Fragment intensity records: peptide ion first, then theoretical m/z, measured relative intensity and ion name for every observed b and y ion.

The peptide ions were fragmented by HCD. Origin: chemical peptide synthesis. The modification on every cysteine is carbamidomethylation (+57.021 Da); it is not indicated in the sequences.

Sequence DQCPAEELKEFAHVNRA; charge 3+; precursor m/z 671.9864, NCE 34
244.093 94 b2
246.156 5 y2
298.667 12 y5++
334.185 2 y6++
360.199 16 y3
404.123 26 b3
407.720 4 y7++
459.267 20 y4
472.241 4 y8++
536.288 10 y9++
592.830 11 y10++
596.326 33 y5
657.352 11 y11++
667.363 27 y6
721.873 20 y12++
757.392 25 y13++
805.918 100 y14++
814.432 31 y7
885.933 30 y15++
943.474 35 y8
1071.569 24 y9
1184.653 10 y10
1313.696 6 y11
1442.739 2 y12

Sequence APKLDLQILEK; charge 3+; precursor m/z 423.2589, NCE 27
147.113 34 y1
169.097 7 b2
195.123 2 y3++
251.665 8 y4++
263.155 10 b5++
276.155 40 y2
297.192 8 b3
315.695 2 y5++
319.697 10 b6++
372.237 2 y6++
383.727 15 b7++
389.239 77 y3
410.276 8 b4
440.269 2 b8++
502.324 100 y4
525.303 60 b5
550.340 21 y9++
598.866 49 y10++
630.382 23 y5
638.387 39 b6
743.466 6 y6
766.446 28 b7
858.493 7 y7
879.530 4 b8
971.577 16 y8
1099.672 1 y9

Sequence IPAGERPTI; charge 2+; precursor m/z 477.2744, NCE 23
211.144 5 b2
282.181 1 b3
420.732 100 y8++
672.367 6 y6
743.405 16 y7
840.457 10 y8

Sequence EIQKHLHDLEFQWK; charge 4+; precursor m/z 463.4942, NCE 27
147.113 21 y1
243.134 8 b2
304.663 21 y4++
333.192 67 y2
334.510 6 b8+++
371.193 6 b3
415.219 4 b10+++
425.727 2 y6++
443.748 4 b7++
461.251 31 y3
501.262 56 b8++
557.804 37 b9++
574.642 4 y13+++
608.319 100 y4
622.325 46 b10++
676.841 2 y10++
695.859 13 b11++
737.362 37 y5
850.446 4 y6
1001.516 2 b8

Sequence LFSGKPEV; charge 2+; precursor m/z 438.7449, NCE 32
118.086 15 y1
247.129 3 y2
261.160 11 b2
344.182 100 y3
382.203 2 y7++
472.277 8 y4
529.298 9 y5
616.330 58 y6
759.404 3 b7
763.398 17 y7

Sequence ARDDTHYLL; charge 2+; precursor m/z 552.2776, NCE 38
132.102 2 y1
228.146 2 b2
245.186 8 y2
343.172 4 b3
348.657 91 b6++
430.188 18 b7++
458.199 37 b4
486.730 2 b8++
559.247 66 b5
696.306 100 b6
859.369 7 b7

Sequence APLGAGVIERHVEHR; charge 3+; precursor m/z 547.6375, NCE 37
169.097 15 b2
175.119 19 y1
312.178 22 y2
339.203 2 b4
417.228 4 y6++
441.220 1 y3
538.291 3 y8++
540.289 2 y4
587.826 1 y9++
616.336 13 y10++
651.855 10 y11++
677.348 6 y5
680.366 100 y12++
736.908 70 y13++
785.434 9 y14++

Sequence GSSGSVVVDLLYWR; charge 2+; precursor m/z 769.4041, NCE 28
145.061 3 b2
175.119 8 y1
232.093 3 b3
289.114 3 b4
361.198 15 y2
376.146 7 b5
475.215 10 b6
524.262 33 y3
574.283 11 b7
637.346 19 y4
673.352 5 b8
750.430 19 y5
788.378 1 b9
865.457 50 y6
901.463 3 b10
964.525 81 y7
1014.547 2 b11
1063.594 100 y8
1162.662 24 y9
1249.694 9 y10
1306.715 6 y11
1393.747 2 y12

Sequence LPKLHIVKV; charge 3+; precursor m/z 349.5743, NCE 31
118.086 19 y1
211.144 8 b2
229.670 2 y4++
246.181 100 y2
295.195 22 b5++
298.200 12 y5++
339.239 35 b3
345.250 27 y3
354.742 8 y6++
418.789 22 y7++
452.323 4 b4
458.334 15 y4
467.316 32 y8++
589.382 51 b5
595.393 26 y5
708.477 28 y6
836.572 22 y7

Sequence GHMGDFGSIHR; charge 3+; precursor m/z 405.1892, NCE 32
156.593 12 y2++
175.119 62 y1
195.088 100 b2
213.135 9 y3++
256.651 10 y4++
285.161 8 y5++
312.178 84 y2
326.128 22 b3
358.696 8 y6++
383.150 8 b4
425.262 42 y3
498.177 48 b5
512.294 52 y4
569.315 88 y5
645.245 8 b6
702.266 9 b7
716.384 18 y6
789.298 3 b8
831.411 6 y7
888.432 15 y8

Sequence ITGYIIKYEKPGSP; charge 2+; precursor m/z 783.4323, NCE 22
116.071 4 y1
203.103 6 y2
215.139 16 b2
357.177 74 y4
435.224 44 b4
485.272 18 y5
509.782 4 y9++
548.308 54 b5
566.324 8 y10++
614.314 10 y6
647.856 10 y11++
661.392 25 b6
676.366 40 y12++
682.385 6 b12++
725.901 100 b13++
726.890 30 y13++
777.378 50 y7
789.487 14 b7
905.473 44 y8
952.550 15 b8
1018.557 39 y9
1081.593 24 b9
1131.641 17 y10
1209.688 49 b10

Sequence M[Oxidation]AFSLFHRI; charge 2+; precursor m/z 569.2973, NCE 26
219.080 54 b2
286.669 2 y4++
288.203 20 y2
366.148 46 b3
386.727 7 y6++
425.262 34 y3
453.180 8 b4
460.261 29 y7++
495.780 6 y8++
503.750 31 b8++
566.264 6 b5
572.330 65 y4
685.414 33 y5
713.333 3 b6
772.446 100 y6
850.392 8 b7
919.515 82 y7
990.552 16 y8

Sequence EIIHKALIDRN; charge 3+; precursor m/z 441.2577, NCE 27
133.061 1 y1
243.134 13 b2
259.140 7 y4++
289.162 13 y2
315.682 4 y5++
404.189 58 y3
415.248 28 y7++
483.778 100 y8++
493.277 2 b4
517.273 68 y4
540.320 65 y9++
595.356 2 b10++
596.862 6 y10++
621.372 2 b5
630.357 23 y5
692.409 2 b6
701.394 24 y6
829.489 17 y7